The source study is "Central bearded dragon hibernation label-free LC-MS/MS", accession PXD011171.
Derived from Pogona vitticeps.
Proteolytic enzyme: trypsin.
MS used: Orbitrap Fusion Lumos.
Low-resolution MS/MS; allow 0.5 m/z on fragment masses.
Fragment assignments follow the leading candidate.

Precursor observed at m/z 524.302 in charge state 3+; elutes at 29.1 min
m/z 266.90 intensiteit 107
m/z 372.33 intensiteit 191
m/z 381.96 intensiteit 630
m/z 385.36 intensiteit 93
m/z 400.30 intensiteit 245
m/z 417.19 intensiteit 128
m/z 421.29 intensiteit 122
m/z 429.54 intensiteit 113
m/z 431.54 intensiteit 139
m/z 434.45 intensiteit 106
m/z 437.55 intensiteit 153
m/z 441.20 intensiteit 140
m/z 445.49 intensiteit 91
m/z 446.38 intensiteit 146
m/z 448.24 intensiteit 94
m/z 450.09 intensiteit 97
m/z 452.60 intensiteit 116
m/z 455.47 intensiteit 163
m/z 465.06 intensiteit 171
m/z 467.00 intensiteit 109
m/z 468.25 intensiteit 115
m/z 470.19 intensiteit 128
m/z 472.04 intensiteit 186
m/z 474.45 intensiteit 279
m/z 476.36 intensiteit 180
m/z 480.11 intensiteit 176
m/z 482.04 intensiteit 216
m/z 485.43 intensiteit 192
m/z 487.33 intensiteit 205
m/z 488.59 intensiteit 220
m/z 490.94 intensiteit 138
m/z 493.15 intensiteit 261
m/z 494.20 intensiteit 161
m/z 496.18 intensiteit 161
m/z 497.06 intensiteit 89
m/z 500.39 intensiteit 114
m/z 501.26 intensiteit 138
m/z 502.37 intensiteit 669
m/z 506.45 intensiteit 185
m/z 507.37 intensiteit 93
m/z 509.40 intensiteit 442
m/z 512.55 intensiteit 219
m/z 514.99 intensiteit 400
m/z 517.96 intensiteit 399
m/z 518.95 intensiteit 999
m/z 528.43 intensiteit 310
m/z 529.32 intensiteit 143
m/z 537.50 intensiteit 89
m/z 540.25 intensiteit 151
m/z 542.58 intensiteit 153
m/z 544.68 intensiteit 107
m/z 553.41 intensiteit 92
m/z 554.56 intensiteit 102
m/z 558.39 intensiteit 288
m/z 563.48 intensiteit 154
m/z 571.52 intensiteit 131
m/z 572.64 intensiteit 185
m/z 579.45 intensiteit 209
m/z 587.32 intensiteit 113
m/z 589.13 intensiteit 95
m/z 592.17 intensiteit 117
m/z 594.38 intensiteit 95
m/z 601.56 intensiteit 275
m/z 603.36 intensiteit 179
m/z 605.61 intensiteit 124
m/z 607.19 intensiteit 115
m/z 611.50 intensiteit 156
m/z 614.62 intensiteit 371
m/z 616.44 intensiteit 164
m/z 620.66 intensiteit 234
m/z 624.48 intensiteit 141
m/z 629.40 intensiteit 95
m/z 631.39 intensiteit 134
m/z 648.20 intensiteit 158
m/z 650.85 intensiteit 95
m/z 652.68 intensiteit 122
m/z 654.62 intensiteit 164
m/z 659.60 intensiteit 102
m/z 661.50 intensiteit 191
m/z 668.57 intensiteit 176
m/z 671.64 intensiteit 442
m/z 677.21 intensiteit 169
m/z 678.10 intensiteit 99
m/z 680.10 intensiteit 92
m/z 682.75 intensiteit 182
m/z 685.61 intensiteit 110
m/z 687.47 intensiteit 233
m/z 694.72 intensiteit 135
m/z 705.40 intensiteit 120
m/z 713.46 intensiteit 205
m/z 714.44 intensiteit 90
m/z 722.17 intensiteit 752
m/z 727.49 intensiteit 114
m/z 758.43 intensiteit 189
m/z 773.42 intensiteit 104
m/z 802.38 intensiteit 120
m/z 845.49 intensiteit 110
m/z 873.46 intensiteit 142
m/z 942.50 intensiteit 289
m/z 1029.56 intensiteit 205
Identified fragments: 400.30 [y3]; 487.33 [y4]; 558.39 [y5]; 687.47 [y6]; 758.43 [y7]; 845.49 [y8]; 942.50 [y9]; 1029.56 [y10]; 579.45 [y11(2+)]; 614.62 [y12(2+)]; 671.64 [y13(2+)]; 722.17 [y14(2+)]; 629.40 [b6]
Hits:
- KTLAKSPSAEASRPK	near certain
Formula: C67H119N21O22 | Intensity explained: 19% | Backbone bonds with an ion: 12 of 14 | From protein: Microtubule-associated protein (LOC110082539, A0ABM5GME4) | Measured neutral mass: 1569.884 Da | Order taken from the database: R13-K15